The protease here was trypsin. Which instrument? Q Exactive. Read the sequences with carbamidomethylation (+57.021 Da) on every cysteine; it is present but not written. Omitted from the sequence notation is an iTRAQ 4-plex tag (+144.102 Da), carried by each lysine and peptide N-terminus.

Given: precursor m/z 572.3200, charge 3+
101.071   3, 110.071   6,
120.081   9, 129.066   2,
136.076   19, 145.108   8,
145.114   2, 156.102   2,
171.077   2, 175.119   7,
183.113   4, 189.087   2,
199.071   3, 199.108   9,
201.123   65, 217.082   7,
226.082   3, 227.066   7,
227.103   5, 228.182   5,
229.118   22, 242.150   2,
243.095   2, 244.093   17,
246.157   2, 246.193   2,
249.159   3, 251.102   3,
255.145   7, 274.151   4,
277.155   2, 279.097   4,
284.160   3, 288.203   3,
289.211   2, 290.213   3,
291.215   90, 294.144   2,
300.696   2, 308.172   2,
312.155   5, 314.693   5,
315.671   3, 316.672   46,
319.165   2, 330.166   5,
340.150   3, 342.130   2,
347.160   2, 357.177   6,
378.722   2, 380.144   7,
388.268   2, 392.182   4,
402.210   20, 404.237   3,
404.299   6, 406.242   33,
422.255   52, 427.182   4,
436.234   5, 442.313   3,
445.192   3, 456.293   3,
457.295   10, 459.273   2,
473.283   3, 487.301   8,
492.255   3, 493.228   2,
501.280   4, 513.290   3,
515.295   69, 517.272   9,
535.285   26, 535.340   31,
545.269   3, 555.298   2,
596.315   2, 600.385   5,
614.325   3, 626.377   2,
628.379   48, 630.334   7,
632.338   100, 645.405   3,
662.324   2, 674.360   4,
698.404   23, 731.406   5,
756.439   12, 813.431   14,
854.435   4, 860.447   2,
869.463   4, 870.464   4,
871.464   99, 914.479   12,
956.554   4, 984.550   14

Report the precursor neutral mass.
1713.938 Da. Working: subtract the proton mass 1.00728 from the m/z, then multiply by 3.

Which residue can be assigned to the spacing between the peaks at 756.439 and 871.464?
The observed gap, 115.025, agrees with the residue mass of asparagine (N) with deamidation, 115.027.

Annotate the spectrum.
- y(1), 291.22
- y(2), 406.24
- y(3), 535.29
- y(4), 632.34
- y(4)++, 316.67
- y(5), 731.41
- b(1), 274.15
- b(2), 402.21
- b(3), 515.30
- b(4), 628.38
- b(5), 756.44
- b(6), 871.46
- b(7), 984.55
- y(3)-H2O, 517.27
- y(4)-H2O, 614.33
- b(6)-NH3, 854.44
- a(1), 246.16
- a(3), 487.30
- a(4), 600.39
- a(7), 956.55
- internal PE-CO, 199.11
- internal N[Deamidated]L-CO, 201.12
- internal PE, 227.10
- internal N[Deamidated]L, 229.12
- internal QL, 242.15
- internal QN[Deamidated], 244.09
- internal PED, 342.13
- internal IQN[Deamidated], 357.18
- Imm-Q, 101.07
- whole tag, 145.11

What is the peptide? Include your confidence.
EQLIQN[Deamidated]LVPEDK [99%]

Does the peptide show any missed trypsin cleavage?
The peptide contains none.

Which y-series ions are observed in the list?
y1, y2, y3, y4 and y5.